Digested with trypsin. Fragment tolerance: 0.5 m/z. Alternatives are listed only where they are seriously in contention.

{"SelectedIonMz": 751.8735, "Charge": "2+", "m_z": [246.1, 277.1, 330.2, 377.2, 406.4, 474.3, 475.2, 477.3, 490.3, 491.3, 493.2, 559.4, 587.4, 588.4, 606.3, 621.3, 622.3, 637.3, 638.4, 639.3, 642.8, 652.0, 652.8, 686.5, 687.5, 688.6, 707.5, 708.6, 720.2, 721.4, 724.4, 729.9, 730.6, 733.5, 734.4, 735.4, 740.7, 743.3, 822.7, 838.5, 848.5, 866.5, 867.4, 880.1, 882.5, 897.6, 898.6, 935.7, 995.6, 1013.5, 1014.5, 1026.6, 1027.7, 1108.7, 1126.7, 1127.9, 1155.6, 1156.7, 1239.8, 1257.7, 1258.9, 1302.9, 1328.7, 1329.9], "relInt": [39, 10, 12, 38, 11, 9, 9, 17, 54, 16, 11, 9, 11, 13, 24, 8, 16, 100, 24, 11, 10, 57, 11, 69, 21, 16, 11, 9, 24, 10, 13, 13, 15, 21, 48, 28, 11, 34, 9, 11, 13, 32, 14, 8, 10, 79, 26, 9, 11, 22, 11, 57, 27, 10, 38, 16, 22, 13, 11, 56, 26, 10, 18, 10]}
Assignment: LSFEEFIM[Oxidation]LMAR
Confidence: 0.99
Runners-up: none close
Elemental formula: C68H107N15O19S2; Calculated monoisotopic mass: 1501.7309 Da; Error: +1.0 ppm; Explained intensity: 66%; Backbone bonds with an ion: 9 of 11; Neutral mass: 1501.732 Da; Cleavage: one end was not made by the enzyme; Residues whose order the peaks leave open: L1-S2, F6-I7
Interpreted peaks: 246.1 -> y2; 330.2 -> b3-H2O; 377.2 -> y3; 477.3 -> b4; 490.3 -> y4; 491.3 -> y4 isotope; 588.4 -> b5-H2O; 606.3 -> b5; 637.3 -> y5; 638.4 -> y5 isotope; 652.0 -> y10^2; 686.5 -> y11-H2O^2; 743.3 -> precursor-H2O^2; 848.5 -> b7-H2O; 866.5 -> b7; 867.4 -> b7 isotope; 897.6 -> y7; 898.6 -> y7 isotope; 1013.5 -> b8; 1014.5 -> b8 isotope; 1026.6 -> y8; 1027.7 -> y8 isotope; 1126.7 -> b9; 1127.9 -> b9 isotope; 1155.6 -> y9; 1156.7 -> y9 isotope; 1257.7 -> b10; 1328.7 -> b11